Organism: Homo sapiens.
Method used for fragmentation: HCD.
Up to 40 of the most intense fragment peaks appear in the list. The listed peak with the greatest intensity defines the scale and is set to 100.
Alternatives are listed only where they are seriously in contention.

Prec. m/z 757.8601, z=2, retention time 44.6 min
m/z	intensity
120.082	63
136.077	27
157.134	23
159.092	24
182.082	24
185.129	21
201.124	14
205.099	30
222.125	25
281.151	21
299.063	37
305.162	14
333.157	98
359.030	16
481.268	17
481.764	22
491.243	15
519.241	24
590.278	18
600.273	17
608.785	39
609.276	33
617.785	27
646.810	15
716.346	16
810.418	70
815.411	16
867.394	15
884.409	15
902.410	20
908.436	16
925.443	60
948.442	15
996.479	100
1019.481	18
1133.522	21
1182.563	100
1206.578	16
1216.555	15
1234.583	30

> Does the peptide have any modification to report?
No, nothing to report.

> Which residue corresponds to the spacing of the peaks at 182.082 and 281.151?
The residue matching the gap of 99.069 is valine (V), residue mass 99.068.

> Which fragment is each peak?
imm. F 120.082, imm. Y 136.077, imm. W 159.092, y1 182.082, internal TV 201.124, b2 205.099, y2 281.151, a3 305.162, b3 333.157, a4 491.243, b4 519.241, b5 590.278, b11-H2O^2 608.785, b11-NH3^2 609.276, b11^2 617.785, y11-H2O^2 646.810, y7 810.418, y8 925.443, b8 948.442, y9 996.479, b9 1019.481, b10 1133.522, y10 1182.563, a11 1206.578, b11-H2O 1216.555, b11 1234.583

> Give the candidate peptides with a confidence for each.
FGQWADSRANTVY
Certainty: secure
Lower-ranked matches: nothing close